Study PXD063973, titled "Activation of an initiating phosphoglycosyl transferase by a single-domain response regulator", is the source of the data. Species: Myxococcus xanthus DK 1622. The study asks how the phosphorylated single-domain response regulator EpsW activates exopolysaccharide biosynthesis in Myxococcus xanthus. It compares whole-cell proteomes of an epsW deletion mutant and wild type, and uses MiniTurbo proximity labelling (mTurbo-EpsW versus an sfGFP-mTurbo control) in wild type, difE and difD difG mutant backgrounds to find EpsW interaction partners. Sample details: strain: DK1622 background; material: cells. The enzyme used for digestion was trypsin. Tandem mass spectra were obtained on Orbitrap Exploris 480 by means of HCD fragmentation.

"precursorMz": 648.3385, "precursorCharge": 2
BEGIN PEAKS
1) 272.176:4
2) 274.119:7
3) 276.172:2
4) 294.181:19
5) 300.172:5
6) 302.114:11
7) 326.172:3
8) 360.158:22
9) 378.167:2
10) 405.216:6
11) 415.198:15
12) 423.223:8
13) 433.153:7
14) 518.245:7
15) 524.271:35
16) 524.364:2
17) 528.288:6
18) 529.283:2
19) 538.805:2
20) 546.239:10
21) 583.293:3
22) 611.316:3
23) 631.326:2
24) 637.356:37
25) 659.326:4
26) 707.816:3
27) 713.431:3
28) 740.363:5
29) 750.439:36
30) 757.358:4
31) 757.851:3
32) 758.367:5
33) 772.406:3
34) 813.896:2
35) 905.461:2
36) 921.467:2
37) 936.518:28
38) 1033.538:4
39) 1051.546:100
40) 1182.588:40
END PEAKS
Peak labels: 294.18 y2 +FK | 423.22 y3 +E | 524.27 y4 +T | 637.36 y5 +I | 750.44 y6 +L | 936.52 y7 +W | 1051.55 y8 +D | 1182.59 y9 +M | 360.16 b3 +IMD | 546.24 b4 +W | 659.33 b5 +L | 772.41 b6 +I | 276.17 y2-H2O | 405.22 y3-H2O | 1033.54 y8-H2O | 518.25 a4 | 631.33 a5 | 272.18 internal WL-CO | 274.12 internal DW-CO | 300.17 internal WL | 302.11 internal DW | 378.17 internal TEF | 415.20 internal DWL | 433.15 internal MDW
Rank 1: IMDWLITEFK (99%)
Modified residues: none; Formula: C62H94N12O16S; Mass error: -0.5 ppm; Intensity explained: 89%; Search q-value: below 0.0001; Source protein: Chaperone protein DnaK (dnaK, A0AAE6KSK2); Protein positions: 229-238; Organism: Myxococcus xanthus